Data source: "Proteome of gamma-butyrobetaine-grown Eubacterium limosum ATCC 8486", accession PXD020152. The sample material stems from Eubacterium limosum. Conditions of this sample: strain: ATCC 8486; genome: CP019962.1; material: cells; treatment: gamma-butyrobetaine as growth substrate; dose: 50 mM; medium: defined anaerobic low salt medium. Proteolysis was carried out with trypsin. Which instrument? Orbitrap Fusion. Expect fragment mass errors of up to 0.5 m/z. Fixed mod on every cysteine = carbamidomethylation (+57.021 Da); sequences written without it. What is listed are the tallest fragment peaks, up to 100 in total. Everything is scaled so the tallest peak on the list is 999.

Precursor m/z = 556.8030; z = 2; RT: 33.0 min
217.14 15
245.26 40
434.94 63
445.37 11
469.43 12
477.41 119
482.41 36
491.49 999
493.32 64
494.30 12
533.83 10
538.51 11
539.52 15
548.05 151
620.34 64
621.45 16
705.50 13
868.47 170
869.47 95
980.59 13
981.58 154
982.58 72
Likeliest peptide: LHELPDYLL
Probability: 0.99
Modified residues: none | Calculated monoisotopic mass: 1111.5914 Da | Mass error: +0.1 ppm | Matched intensity: 90% | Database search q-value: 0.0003 | Observed mass: 1111.591 Da | Stretches of unproven order: L1-L4, P5-D6
Assignments: y2 245.26; b7++ 434.94; b8-H2O++ 482.41; b8++ or y8-H2O++ 491.49; b4 493.32; b4 iso1 494.30; precursor-H2O++ 548.05; y5 620.34; y5 iso1 621.45; b6 705.50; b7 868.47; b7 iso1 869.47; b8 981.58; b8 iso1 982.58